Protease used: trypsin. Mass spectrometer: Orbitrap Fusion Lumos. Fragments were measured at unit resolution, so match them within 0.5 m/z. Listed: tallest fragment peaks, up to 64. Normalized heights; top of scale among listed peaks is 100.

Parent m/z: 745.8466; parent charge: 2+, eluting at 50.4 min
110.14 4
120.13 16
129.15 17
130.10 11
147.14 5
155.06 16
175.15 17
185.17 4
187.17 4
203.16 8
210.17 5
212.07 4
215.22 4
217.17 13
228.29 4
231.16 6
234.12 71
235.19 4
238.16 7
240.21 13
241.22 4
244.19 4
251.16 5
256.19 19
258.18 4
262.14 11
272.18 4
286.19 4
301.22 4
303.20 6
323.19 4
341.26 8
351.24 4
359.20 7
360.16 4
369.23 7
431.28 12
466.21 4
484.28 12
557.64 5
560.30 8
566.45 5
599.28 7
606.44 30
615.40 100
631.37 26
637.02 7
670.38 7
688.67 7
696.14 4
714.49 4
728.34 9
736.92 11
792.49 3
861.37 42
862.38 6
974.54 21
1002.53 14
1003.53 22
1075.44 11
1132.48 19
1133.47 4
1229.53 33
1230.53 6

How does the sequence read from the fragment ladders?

With m/z 745.8466 and charge 2+, the precursor has a neutral mass of 1489.679 Da.

y ladder as read from the C-terminus, with water plus a proton (19.018) as the base:
y1 175.15: +156.13 = R
y2 303.20: +128.05 = K/Q
y3 431.28: +128.08 = K/Q
y4 560.30: +129.02 = E
y5 631.37: +71.07 = A
y7 861.37: +230.00 = a gap that could be D + D, or E + T, or M + V
y8 974.54: +113.17 = L/I
y9 1075.44: +100.90 = T
y10 1132.48: +57.04 = G
y11 1229.53: +97.05 = P
Between the last y ion and the whole peptide (MH+): 261.16 = a gap that could be C(+57.02) + T, or F + N, or M(+15.99) + N

The b-ion series, read from the N-terminus, with a start of 1.007 (one proton):
b2 262.14: +261.13 = a gap that could be C(+57.02) + T, or F + N, or M(+15.99) + N
b3 359.20: +97.06 = P

That gives (261.13 Da)PGTL(230.00 Da)AE(K/Q)(K/Q)R; these steps do not settle the rest. L stands for leucine or isoleucine, which have the same mass.

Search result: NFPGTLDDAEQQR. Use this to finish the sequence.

The gap of 261.13 is NF, calculated 261.111.
The gap of 230.00 is DD, calculated 230.054.
Calculated mass 1489.680 Da; observed 1489.679 Da.

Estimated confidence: 99%
Annotated peaks: immonium F (120.13), y1 (175.15), a2 (234.12), b2-H2O (244.19), b2 (262.14), y2-NH3 (286.19), y2 (303.20), b3-H2O (341.26), b3 (359.20), y3 (431.28), y4 (560.30), y11-H2O(2+) (606.44), y11(2+) (615.40), y5 (631.37), b7-NH3 or y6-H2O (728.34), parent-H2O(2+) (736.92), y7 (861.37), y7 M+1 (862.38), y8 (974.54), y9 (1075.44), y10 (1132.48), y10 M+1 (1133.47), y11 (1229.53), y11 M+1 (1230.53)